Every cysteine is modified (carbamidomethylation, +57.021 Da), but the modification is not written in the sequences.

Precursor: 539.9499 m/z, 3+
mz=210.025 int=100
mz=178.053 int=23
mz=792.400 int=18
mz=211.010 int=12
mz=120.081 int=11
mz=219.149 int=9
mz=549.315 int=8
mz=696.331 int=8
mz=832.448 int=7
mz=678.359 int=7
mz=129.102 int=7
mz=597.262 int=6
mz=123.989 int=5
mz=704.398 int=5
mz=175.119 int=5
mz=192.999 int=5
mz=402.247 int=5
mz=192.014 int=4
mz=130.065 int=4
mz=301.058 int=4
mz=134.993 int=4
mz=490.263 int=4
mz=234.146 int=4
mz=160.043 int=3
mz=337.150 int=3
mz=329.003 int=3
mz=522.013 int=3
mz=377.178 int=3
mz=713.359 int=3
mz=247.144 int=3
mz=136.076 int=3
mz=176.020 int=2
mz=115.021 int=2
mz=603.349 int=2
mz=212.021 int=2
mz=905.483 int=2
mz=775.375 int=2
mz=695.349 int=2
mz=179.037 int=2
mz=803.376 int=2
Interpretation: QQNKDVINEFNLR (prob. 99%)
PTMs: none
Chemical formula: C69H112N22O23
Monoisotopic mass: 1616.8271 Da
Intensity explained: 25%
Cleavages seen: 6 of 12
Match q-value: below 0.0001
Peak annotations: {"y1": 175.12, "y3": 402.25, "y4": 549.32, "y5": 678.36, "y6": 792.40, "y7": 905.48, "b6": 713.36, "y6-NH3": 775.38, "b5-NH3": 597.26, "b6-H2O": 695.35, "b6-NH3": 696.33, "imm(F)": 120.08}

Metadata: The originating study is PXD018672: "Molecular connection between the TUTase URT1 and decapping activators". The sample originates from Arabidopsis thaliana. Digested with trypsin.